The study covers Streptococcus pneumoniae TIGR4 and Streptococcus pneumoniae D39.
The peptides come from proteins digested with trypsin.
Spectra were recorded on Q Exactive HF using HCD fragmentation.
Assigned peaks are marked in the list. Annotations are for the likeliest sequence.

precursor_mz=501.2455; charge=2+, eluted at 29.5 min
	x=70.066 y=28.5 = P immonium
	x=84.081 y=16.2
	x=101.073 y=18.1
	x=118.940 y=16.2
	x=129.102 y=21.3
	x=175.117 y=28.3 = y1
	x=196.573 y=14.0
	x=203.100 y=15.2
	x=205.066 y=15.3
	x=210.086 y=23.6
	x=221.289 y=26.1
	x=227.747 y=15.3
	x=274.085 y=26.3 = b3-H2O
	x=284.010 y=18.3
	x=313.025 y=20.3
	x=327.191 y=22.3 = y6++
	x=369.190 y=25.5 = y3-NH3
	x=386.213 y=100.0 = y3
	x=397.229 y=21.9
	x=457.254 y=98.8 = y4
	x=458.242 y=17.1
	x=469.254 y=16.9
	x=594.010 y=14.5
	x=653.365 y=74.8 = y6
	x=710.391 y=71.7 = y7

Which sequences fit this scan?
GSM[Oxidation]GPVAPNR (confidence 99%)

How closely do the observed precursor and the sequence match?
Theoretical m/z 501.2453; mass error +0.4 ppm.

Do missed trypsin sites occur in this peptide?
No site was missed.

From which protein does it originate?
Large ribosomal subunit protein uL3 (rplC, Q04MN6, Streptococcus pneumoniae), residues 142 to 151.